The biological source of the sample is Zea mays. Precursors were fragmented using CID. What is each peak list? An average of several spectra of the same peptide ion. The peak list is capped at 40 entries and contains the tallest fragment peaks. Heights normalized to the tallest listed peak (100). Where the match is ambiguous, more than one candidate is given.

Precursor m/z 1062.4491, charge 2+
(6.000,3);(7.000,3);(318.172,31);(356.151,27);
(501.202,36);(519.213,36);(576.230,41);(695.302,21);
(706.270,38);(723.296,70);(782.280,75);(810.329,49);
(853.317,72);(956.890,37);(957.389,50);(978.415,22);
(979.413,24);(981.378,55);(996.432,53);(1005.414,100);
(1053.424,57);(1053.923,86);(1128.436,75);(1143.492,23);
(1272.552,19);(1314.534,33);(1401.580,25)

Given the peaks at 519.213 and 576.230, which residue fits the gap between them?
The match is glycine (G): gap 57.017, residue mass 57.021.

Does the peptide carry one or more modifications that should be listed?
Yes, it has carbamidomethylation on C14 and carbamidomethylation on C15.

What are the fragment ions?
- 1005.414: y20 2+
- 1053.923: prec-NH3 2+
- 1128.436: y11
- 782.280: y8
- 853.317: y9
- 723.296: b7
- 1053.424: prec-H2O 2+
- 981.378: y10
- 996.432: b10
- 957.389: y19 2+ 13C
- 810.329: b8
- 576.230: b6
- 706.270: b7-NH3
- 956.890: y19 2+
- 519.213: b5
- 501.202: b5-H2O
- 1314.534: y13
- 318.172: y4
- 356.151: b4
- 1401.580: y14
- 979.413: b10-NH3
- 1143.492: b11
- 978.415: b10-H2O
- 695.302: a7

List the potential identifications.
NPGSYGFSSVFQAC(+57.02)C(+57.02)GSGGGK [confident, 99%]

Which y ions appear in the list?
y4, y8, y9, y10, y11, y13, y14, y19 and y20.

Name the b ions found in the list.
b4, b5, b6, b7, b8, b10 and b11.